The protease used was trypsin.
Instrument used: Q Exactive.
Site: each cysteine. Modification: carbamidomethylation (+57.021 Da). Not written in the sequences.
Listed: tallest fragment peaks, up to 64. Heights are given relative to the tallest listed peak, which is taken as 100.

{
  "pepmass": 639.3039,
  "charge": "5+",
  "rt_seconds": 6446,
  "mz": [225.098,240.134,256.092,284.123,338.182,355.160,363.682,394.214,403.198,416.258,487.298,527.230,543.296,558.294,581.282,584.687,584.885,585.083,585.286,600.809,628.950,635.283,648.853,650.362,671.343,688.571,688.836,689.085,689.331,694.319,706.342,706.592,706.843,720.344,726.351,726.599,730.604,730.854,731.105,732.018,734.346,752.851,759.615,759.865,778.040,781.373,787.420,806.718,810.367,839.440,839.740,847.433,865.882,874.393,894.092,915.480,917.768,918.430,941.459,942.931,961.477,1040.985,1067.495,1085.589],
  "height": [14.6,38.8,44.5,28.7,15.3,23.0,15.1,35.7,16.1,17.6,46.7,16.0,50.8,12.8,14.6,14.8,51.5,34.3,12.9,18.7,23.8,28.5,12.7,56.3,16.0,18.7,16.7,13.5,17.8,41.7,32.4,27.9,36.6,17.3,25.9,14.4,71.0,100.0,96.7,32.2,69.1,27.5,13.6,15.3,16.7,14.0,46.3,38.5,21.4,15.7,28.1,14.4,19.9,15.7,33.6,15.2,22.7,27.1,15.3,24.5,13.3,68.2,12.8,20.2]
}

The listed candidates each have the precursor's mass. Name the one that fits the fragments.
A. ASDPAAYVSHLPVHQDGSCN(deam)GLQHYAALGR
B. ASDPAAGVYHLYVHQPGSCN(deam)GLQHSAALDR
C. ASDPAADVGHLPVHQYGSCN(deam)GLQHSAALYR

Selected: A, ASDPAAYVSHLPVHQDGSCN(deam)GLQHYAALGR. b and y ions matched: 22 for A, 3 for B and 6 for C.

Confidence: 0.98
Interpreted peaks:
225.098	int(SH)
240.134	int(PAA)
256.092	b3-H2O
284.123	int(DPA)
338.182	int(SHL)
355.160	int(DPAA)
394.214	y7^2
403.198	int(PAAY)
416.258	y4
487.298	y5
543.296	y10^2
584.687	y27^5
600.809	y11^2
628.950	y17^3
650.362	y6
694.319	y19^3
732.018	y20^3
752.851	y14^2
787.420	y7
806.718	y22^3
810.367	y15^2
839.740	y23^3
865.882	y16-NH3^2
874.393	y16^2
894.092	y24^3
915.480	y8
917.768	y25^3
941.459	y26^3
942.931	y17^2
1040.985	y19^2
1085.589	y10